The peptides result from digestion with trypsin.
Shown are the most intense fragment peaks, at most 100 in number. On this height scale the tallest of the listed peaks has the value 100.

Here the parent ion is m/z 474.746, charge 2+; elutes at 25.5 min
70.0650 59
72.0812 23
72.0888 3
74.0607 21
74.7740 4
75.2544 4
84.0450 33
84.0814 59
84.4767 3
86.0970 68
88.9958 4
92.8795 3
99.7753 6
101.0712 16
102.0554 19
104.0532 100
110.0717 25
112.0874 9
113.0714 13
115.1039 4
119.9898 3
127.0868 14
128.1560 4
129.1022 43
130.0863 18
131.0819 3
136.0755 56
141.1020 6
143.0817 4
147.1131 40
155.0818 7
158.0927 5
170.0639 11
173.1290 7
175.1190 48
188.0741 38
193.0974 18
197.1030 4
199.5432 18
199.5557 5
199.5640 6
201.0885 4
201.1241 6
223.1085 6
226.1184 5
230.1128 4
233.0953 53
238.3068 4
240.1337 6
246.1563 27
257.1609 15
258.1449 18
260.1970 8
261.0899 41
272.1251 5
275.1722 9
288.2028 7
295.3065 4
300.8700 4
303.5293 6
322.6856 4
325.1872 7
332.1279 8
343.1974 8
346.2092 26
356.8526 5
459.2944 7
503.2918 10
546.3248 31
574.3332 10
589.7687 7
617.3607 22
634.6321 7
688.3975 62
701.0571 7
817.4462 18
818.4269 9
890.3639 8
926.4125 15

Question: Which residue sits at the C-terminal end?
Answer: Lysine (K)

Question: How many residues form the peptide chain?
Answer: Its length is 9 residues.

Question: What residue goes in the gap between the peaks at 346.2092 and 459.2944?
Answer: The gap equals 113.0852 and corresponds to leucine or isoleucine (L/I), which has a residue mass of 113.0841.

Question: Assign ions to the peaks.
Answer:
| m/z | ion |
|---|---|
| 147.1131 | y(1)+ +K |
| 275.1722 | y(2)+ +Q |
| 346.2092 | y(3)+ +A |
| 459.2944 | y(4)+ +L |
| 546.3248 | y(5)+ +S |
| 617.3607 | y(6)+ +A |
| 688.3975 | y(7)+ +A |
| 817.4462 | y(8)+ +E |
| 261.0899 | b(2)+ +ME |
| 332.1279 | b(3)+ +A |
| 129.1022 | y(1)-H2O+ |
| 130.0863 | y(1)-NH3+ |
| 257.1609 | y(2)-H2O+ |
| 258.1449 | y(2)-NH3+ |
| 233.0953 | a(2)+ |
| 230.1128 | internal AAS |
| 272.1251 | internal EAA |
| 343.1974 | internal AASL |
| 84.0450 | immonium E-H2O |
| 84.0814 | immonium K-NH3 |
| 86.0970 | immonium L/I |
| 101.0712 | immonium Q |
| 102.0554 | immonium E |
| 104.0532 | immonium M |

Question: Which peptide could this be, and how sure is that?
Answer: MEAASLAQK
Confidence: confident, 99%
Competing matches: -

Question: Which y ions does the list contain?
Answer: y1, y2, y3, y4, y5, y6, y7 and y8.

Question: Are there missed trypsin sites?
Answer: No missed cleavages.